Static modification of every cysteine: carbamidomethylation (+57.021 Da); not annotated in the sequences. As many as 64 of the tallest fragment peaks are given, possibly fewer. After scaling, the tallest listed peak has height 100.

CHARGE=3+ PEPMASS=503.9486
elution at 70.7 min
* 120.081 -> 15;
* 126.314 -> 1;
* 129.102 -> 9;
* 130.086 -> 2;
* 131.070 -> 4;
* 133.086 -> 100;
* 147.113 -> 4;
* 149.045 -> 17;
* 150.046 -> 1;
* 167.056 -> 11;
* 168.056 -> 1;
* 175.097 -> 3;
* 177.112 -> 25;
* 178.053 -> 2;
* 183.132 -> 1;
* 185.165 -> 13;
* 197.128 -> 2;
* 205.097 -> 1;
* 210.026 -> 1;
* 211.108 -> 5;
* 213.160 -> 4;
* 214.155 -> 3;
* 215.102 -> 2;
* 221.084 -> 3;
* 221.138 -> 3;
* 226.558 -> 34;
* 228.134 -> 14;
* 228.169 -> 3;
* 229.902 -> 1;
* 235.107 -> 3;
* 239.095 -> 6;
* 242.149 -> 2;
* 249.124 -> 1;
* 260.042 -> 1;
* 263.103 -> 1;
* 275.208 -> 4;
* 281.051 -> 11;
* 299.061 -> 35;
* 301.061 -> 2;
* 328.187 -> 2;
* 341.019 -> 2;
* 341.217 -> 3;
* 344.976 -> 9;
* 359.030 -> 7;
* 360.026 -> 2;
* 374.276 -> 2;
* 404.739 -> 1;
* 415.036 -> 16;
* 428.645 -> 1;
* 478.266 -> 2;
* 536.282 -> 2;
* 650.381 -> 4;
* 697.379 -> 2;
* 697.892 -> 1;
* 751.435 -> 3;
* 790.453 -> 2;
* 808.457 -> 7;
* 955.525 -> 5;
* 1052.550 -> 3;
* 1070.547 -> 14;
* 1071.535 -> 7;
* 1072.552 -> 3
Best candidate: VQLVDFGTFEVKK (confident)
Mods: none
Formula: C71H112N16O20
Theoretical neutral mass: 1508.8239 Da
Mass error: +0.1 ppm
Bond coverage: 10 of 12
Taxon: Fervidobacterium changbaicum
Neutral mass: 1508.824 Da
Residues whose order the peaks leave open: V1-Q2, F9-E10
Marked peaks: 147.11 y1, 275.21 y2, 374.28 y3, 650.38 y5, 751.44 y6, 808.46 y7, 955.53 y8, 478.27 y8²⁺, 1070.55 y9, 228.13 b2, 341.22 b3, 129.10 y1-H2O, 130.09 y1-NH3, 790.45 y7-H2O, 1052.55 y9-H2O, 211.11 b2-NH3, 328.19 internal-LVD, 120.08 Imm-F

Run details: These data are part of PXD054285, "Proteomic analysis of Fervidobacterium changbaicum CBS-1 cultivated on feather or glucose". The sample originates from Fervidobacterium changbaicum. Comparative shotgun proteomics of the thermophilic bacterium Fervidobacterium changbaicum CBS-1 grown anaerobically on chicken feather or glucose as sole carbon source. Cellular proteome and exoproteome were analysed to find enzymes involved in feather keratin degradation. Experimental condition: strain: CBS-1; genome: CP026721. Digestion of the proteins employed trypsin. The mass spectrometer was Orbitrap Exploris 480.